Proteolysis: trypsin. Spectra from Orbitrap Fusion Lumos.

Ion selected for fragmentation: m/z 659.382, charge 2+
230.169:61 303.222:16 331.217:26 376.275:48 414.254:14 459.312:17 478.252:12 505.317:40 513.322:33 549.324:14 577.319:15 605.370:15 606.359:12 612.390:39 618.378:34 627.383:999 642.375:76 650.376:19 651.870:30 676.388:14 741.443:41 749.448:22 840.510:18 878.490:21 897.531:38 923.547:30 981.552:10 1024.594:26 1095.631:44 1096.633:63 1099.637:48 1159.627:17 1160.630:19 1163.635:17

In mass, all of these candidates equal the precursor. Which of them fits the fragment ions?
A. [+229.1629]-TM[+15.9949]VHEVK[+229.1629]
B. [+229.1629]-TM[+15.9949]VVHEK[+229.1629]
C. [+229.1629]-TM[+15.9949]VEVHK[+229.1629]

Answer: B
Number of matched b and y ions: 6 for A, 9 for B and 6 for C.

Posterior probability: 0.99
Fragment assignments: y1 376.275 | y2 505.317 | y3 642.375 | y4 741.443 | y5 840.510 | b1 331.217 | b2 478.252 | b3 577.319 | b4 676.388 | y6-CH4SO 923.547 | b2-CH4SO 414.254 | b3-CH4SO 513.322 | b4-CH4SO 612.390 | b5-CH4SO 749.448 | b6-CH4SO 878.490 | a1 303.222 | a3 549.324 | prec-CH4SO(2+) 627.383 | prec-H2O(2+) 650.376 | tag ion 230.169